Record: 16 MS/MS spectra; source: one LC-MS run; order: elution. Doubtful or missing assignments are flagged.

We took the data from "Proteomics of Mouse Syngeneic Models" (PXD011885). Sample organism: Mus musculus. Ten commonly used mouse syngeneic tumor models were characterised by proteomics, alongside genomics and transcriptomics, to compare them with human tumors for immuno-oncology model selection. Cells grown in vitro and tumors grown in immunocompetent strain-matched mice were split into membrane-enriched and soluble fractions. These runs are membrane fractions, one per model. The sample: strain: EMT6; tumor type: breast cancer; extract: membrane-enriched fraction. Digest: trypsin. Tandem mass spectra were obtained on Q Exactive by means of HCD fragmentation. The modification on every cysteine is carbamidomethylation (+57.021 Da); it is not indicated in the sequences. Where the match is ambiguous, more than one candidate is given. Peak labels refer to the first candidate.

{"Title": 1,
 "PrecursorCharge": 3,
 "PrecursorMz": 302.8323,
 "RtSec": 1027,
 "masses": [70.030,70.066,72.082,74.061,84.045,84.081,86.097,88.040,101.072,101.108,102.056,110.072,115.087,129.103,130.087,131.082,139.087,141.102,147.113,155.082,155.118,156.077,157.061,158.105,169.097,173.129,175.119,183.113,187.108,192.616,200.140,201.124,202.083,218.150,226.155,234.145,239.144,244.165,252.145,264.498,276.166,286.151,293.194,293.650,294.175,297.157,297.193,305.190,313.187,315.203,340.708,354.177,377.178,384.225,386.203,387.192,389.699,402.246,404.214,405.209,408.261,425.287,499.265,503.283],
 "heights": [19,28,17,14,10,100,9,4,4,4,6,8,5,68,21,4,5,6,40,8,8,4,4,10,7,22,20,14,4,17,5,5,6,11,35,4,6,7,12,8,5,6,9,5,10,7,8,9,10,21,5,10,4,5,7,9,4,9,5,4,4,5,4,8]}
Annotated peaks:
y1 147.113
y1++ 74.061
y2 218.150
y3 315.203
y3++ 158.105
y6++ 354.177
y7++ 389.699
b2 200.140
b3 297.193
b4 425.287
y1-H2O 129.103
y1-NH3 130.087
y2-NH3 201.124
y4-H3PO4 384.225
y4-H3PO4++ 192.616
y6-H3PO4++ 305.190
y7-H3PO4++ 340.708
b2-NH3 183.113
b4-NH3 408.261
a1 101.108
precursor-NH3+++ 297.157
immonium P 70.066
immonium K-NH3 84.081
First choice: KAPKS[Phospho]PAK (confidence 99%)
PTMs: phosphorylation on S5
Elemental formula: C37H68N11O13P
Precursor error: +1.7 ppm
Explained intensity: 54%
Bond coverage: 7 of 7
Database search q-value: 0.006

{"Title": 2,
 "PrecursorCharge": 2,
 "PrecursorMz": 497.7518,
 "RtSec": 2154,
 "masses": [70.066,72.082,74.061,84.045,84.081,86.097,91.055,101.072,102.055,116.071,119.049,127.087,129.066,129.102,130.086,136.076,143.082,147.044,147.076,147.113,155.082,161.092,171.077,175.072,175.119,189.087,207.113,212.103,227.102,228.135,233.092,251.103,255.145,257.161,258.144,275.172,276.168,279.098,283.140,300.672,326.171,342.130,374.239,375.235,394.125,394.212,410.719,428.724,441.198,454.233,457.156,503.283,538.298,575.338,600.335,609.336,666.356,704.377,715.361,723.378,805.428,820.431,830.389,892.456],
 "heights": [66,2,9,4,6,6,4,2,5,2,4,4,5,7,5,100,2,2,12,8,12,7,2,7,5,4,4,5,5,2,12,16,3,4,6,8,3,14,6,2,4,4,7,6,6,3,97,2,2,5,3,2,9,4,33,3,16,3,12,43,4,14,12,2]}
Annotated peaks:
y1 175.119
y2 276.168
y3 375.235
y4 538.298
y5 609.336
y6 666.356
y7 723.378
y8 820.431
y8++ 410.719
y9++ 454.233
b2 175.072
a2 147.076
internal-GA-CO 101.072
internal-PG-CO 127.087
internal-GA 129.066
internal-PG 155.082
internal-PGG 212.103
internal-PGGA 283.140
immonium P 70.066
immonium V 72.082
immonium T 74.061
immonium Y 136.076
First choice: SSPGGAYVTR (confidence 99%)
PTMs: none
Elemental formula: C42H67N13O15
Precursor error: +1.1 ppm
Explained intensity: 64%
Bond coverage: 9 of 9
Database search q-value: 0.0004

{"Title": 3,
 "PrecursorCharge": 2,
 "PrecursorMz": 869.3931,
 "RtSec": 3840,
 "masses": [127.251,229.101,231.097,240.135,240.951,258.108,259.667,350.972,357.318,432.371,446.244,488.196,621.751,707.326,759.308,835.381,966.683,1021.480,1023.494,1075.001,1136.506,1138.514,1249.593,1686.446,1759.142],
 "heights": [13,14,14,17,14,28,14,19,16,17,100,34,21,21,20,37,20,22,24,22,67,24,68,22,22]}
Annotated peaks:
y4 446.244
y6 707.326
y7 835.381
y9 1021.480
y10 1136.506
y11 1249.593
b2 231.097
b4 488.196
internal-PM 229.101
internal-EQ 258.108
First choice: TEQELDSVQCTPMAK picked at isotope +1 (confidence 90%)
PTMs: only the fixed ones
Elemental formula: C70H117N19O28S2
Explained intensity: 59%
Bond coverage: 7 of 14
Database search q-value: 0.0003

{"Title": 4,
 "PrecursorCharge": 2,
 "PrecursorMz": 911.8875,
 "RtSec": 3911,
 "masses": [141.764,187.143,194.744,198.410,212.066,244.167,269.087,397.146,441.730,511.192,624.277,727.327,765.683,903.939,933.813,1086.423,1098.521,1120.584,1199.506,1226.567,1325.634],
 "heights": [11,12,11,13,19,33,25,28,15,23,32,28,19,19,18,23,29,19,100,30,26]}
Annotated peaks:
y2 244.167
y6 727.327
y10 1199.506
b2 212.066
b3 269.087
b4 397.146
b5 511.192
b6 624.277
First choice: N[Ammonia-loss]NGQNLDEDLGHCEPK (confidence 15%); alternatively NN[Ammonia-loss]GQNLDEDLGHCEPK (confidence 15%)
Same sequence; the site is what is uncertain.

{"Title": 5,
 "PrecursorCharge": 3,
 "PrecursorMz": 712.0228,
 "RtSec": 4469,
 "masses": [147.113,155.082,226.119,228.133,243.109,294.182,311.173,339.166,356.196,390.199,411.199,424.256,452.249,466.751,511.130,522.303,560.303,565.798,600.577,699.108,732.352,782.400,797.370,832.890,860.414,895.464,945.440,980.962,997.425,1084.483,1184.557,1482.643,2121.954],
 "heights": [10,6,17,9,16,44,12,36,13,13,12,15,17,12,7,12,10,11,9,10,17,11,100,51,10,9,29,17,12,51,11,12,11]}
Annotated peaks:
y1 147.113
y2 294.182
y9 1084.483
y14++ 797.370
y15++ 832.890
b2 243.109
b3 356.196
b3-NH3 339.166
b4-NH3 452.249
b5-H2O 522.303
internal-PQ 226.119
internal-NL 228.133
internal-APQN 411.199
First choice: QNLLAPQNAVSSEEKDDFK picked at isotope +1 (confidence 90%)
PTMs: none
Elemental formula: C91H145N25O34
Explained intensity: 62%
Bond coverage: 7 of 18
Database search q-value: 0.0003

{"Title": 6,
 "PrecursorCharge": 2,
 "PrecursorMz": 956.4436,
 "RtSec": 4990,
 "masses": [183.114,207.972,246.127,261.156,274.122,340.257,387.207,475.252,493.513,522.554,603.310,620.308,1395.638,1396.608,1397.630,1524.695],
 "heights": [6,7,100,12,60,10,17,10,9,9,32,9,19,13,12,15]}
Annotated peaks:
y2 261.156
y4 475.252
y5 603.310
y12 1395.638
b2 274.122
b3 387.207
a2 246.127
First choice: CILEGNNCTFVQDVNK picked at isotope +1 (confidence 90%)
PTMs: only the fixed ones
Elemental formula: C79H127N23O28S2
Explained intensity: 73%
Bond coverage: 6 of 15
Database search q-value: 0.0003

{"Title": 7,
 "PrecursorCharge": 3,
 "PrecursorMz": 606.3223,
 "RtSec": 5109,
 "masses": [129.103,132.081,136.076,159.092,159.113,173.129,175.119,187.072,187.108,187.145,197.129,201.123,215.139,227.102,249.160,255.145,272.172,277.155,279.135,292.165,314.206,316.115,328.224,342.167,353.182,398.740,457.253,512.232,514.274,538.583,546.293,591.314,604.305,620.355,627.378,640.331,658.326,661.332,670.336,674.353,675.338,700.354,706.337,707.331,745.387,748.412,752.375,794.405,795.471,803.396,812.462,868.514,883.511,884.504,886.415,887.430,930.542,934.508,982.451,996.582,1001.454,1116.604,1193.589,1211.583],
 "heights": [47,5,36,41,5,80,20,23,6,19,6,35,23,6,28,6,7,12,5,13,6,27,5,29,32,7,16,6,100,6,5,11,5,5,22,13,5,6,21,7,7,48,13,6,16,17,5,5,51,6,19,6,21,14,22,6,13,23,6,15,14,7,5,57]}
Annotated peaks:
y1 175.119
y2 272.172
y4 457.253
y5 514.274
y6 700.354
y8 886.415
y9 1001.454
y11 1211.583
y12++ 670.336
b2 201.123
b3 314.206
b10 1116.604
y2-NH3 255.145
y6-NH3++ 342.167
y12-H2O++ 661.332
a2 173.129
internal-GE 187.072
internal-IY-CO 249.160
internal-IY 277.155
internal-YK 292.165
immonium Y 136.076
immonium W 159.092
First choice: SLIYKPLDGEWGANPR picked at isotope +1 (confidence 99%)
PTMs: none
Elemental formula: C83H126N22O24
Explained intensity: 54%
Bond coverage: 11 of 15
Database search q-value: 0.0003

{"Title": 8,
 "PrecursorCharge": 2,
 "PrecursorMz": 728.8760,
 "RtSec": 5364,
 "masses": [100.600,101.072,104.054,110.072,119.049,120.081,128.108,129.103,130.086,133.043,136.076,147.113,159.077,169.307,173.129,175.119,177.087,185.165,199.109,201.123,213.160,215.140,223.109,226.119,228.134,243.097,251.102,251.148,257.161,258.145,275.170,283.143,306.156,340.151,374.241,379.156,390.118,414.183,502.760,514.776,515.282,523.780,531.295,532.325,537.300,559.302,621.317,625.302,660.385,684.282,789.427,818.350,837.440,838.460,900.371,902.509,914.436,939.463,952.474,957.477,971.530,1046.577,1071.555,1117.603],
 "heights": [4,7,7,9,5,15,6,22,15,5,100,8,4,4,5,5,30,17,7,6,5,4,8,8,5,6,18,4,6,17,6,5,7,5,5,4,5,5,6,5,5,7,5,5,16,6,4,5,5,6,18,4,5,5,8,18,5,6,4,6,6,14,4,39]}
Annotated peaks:
y2 177.087
y3 340.151
b3 306.156
b5 532.325
b6 660.385
b7 789.427
b8 902.509
b10 1046.577
b10++ 523.780
b11 1117.603
b11++ 559.302
y2-H2O 159.077
b9-H2O 971.530
b10-H2O++ 514.776
internal-IS-CO 173.129
internal-IS 201.123
internal-YS-CO 223.109
internal-YS 251.102
internal-ISG 258.145
immonium Q 101.072
immonium H 110.072
immonium Y 136.076
b10-H2O++ isotope 515.282
First choice: PAHILQEISGAYSA (confidence 99%)
PTMs: none
Elemental formula: C65H101N17O21
Precursor error: +1.1 ppm
Explained intensity: 55%
Bond coverage: 8 of 13
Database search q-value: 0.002

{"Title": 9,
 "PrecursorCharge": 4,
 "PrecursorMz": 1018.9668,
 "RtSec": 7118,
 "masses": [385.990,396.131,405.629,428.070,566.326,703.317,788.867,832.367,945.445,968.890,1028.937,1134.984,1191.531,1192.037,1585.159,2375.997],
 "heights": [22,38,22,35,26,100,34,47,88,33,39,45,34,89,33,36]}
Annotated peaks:
y6 703.317
y7 832.367
y8 945.445
b17++ 1028.937
b19++ 1134.984
b20++ 1191.531
b20++ isotope 1192.037
First choice: TQQFFDEAELHHQQMADPDLLEESSSLLEPNEMGR picked at isotope +1 (confidence 60%)

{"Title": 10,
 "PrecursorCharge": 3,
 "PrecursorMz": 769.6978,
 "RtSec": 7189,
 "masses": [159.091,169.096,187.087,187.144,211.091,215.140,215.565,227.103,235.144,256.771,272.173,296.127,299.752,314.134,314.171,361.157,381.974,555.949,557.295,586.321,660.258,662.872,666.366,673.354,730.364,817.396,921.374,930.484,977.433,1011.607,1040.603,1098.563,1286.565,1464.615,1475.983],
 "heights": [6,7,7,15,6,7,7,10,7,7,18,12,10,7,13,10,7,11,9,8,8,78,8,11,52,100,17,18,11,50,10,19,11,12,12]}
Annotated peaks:
y2 272.173
y4 586.321
y5 673.354
y6 730.364
y7 817.396
y8 930.484
y10 1098.563
b8 977.433
b6-H2O 660.258
internal-PA 169.096
immonium W 159.091
First choice: EGDTQFWLSSGPALSGSWQPR picked at isotope +1 (confidence 85%)
PTMs: none
Elemental formula: C103H148N28O33
Explained intensity: 43%
Bond coverage: 8 of 20
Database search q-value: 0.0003

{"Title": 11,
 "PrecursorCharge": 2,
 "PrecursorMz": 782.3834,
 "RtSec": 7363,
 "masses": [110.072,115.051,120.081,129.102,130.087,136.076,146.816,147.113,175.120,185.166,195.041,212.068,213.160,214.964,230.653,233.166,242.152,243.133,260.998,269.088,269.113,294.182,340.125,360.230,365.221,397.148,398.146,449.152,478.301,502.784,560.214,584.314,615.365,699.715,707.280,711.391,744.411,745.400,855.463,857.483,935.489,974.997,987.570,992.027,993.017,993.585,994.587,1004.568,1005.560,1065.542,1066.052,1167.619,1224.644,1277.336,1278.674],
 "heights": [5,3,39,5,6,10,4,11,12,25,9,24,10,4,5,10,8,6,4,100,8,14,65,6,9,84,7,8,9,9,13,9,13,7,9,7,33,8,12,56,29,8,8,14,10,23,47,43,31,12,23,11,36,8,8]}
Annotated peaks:
y1 147.113
y2 294.182
y3 365.221
y4 478.301
y5 615.365
y6 744.411
y7 857.483
y8 1004.568
y8++ 502.784
y9 1167.619
y9++ 584.314
y10 1224.644
b2 212.068
b3 269.088
b4 340.125
b5 397.148
b6 560.214
b7 707.280
y1-H2O 129.102
y1-NH3 130.087
y11-NH3 1278.674
b2-NH3 195.041
internal-LE 243.133
immonium H 110.072
immonium F 120.081
immonium Y 136.076
First choice: NN[Ammonia-loss]GAGYFLEHLAFK (confidence 40%); alternatively N[Ammonia-loss]NGAGYFLEHLAFK (confidence 35%)
Same sequence; the site is what is uncertain.

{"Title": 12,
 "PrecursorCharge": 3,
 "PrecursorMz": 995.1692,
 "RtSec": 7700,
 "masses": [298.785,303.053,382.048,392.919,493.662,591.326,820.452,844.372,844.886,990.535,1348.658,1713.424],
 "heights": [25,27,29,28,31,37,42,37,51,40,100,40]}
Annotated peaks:
y5 591.326
y7 820.452
y9 990.535
y12 1348.658
First choice: QLYNLDIIQQEYINDEGLTQTELTK picked at isotope +1 (confidence 25%); alternatively QLYN[Deamidated]LDIIQQEYINDEGLTQTELTK (confidence 20%); alternatively QLYNLDIIQ[Deamidated]QEYINDEGLTQTELTK (confidence 5%); alternatively QLYNLDIIQQ[Deamidated]EYINDEGLTQTELTK (confidence 5%)
A deamidated peptide is hard to tell from a heavier isotope of the unmodified one.

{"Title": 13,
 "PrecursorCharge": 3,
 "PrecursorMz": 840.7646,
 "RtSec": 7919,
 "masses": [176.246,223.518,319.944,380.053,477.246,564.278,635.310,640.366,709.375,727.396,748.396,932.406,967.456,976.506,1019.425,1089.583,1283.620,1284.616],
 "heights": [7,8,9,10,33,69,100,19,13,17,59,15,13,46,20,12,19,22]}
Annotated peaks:
y4 477.246
y5 564.278
y6 635.310
y7 748.396
y9 976.506
y10 1089.583
b7 640.366
b8 727.396
b13 1283.620
b8-H2O 709.375
b13 isotope 1284.616
First choice: APSVSVVSPNTDEFLDLLASSQSR picked at isotope +1 (confidence 90%)
PTMs: none
Elemental formula: C108H175N29O40
Explained intensity: 83%
Bond coverage: 9 of 23
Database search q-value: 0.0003

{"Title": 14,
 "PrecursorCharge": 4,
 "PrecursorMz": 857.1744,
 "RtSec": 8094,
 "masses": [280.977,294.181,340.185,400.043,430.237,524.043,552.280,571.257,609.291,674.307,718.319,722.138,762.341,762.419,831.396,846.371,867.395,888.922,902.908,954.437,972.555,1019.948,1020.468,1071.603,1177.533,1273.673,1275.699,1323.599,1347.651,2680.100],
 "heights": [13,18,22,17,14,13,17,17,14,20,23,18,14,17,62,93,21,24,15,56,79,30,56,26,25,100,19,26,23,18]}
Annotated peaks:
y2 294.181
y15++ 831.396
y16++ 888.922
y17++ 954.437
y18++ 1019.948
y21++ 1177.533
b5 552.280
b7 762.419
b8++ 430.237
b9 972.555
b10 1071.603
b12 1273.673
y24-NH3++ 1323.599
internal-PLE 340.185
First choice: DVTVHPLPLVSDIMMDPLEASGLCTSSHQFK picked at isotope +1 (confidence 90%)
PTMs: only the fixed ones
Elemental formula: C149H238N38O48S3
Explained intensity: 57%
Bond coverage: 11 of 30
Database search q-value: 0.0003

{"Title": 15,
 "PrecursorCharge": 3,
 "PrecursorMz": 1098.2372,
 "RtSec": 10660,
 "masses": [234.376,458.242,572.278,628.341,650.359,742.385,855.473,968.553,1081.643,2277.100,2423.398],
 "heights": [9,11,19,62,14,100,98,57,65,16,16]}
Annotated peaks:
y6 628.341
y7 742.385
y8 855.473
y9 968.553
y10 1081.643
b4 458.242
b5 572.278
First choice: SIAWNPNPTICLVAAAMDDAVLLLNPALGDR picked at isotope +1 (confidence 55%)

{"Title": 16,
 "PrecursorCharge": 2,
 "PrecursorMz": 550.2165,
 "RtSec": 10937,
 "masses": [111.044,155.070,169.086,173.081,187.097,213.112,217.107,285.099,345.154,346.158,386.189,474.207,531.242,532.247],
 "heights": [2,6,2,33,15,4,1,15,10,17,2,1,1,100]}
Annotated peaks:
b3 345.154
b4 474.207
First choice: IACEEEFSD (confidence 45%)